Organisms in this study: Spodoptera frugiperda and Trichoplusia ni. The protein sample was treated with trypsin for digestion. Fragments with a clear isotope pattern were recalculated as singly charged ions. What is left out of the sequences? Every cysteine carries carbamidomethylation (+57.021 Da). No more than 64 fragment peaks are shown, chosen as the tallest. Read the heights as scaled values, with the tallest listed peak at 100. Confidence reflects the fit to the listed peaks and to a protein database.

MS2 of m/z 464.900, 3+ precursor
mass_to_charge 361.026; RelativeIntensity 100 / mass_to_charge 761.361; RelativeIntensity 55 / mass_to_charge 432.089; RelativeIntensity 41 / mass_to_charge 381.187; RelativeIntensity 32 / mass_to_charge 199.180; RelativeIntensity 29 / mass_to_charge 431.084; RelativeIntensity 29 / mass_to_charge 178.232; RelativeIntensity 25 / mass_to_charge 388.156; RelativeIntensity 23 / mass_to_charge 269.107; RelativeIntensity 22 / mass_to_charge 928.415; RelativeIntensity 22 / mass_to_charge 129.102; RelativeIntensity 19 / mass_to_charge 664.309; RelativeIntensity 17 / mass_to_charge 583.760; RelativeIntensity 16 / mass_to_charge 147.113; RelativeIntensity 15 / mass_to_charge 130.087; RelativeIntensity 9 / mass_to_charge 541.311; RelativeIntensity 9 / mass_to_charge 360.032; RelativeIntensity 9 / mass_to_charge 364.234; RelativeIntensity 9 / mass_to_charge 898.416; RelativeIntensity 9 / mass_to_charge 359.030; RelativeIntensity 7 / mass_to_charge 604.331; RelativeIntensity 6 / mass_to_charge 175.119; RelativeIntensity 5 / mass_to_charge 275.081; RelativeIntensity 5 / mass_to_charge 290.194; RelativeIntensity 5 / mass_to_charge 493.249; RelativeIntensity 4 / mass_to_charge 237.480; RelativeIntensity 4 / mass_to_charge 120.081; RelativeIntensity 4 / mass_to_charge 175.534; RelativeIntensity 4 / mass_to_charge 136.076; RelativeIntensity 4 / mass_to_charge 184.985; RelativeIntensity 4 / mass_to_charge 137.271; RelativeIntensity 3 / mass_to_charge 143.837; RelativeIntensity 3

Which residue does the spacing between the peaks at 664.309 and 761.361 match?
With a residue mass of 97.053, proline (P) matches the gap of 97.052.

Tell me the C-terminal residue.
Lysine (K)

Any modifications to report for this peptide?
Negative.

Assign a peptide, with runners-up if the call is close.
LLHMHPGNMSQK (99%)

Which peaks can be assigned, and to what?
761.361	y7
381.187	y7++
199.180	a2
129.102	y1-H2O
664.309	y6
583.760	y10++
147.113	y1
130.087	y1-NH3
364.234	b3
898.416	y8
493.249	y4

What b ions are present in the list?
b3.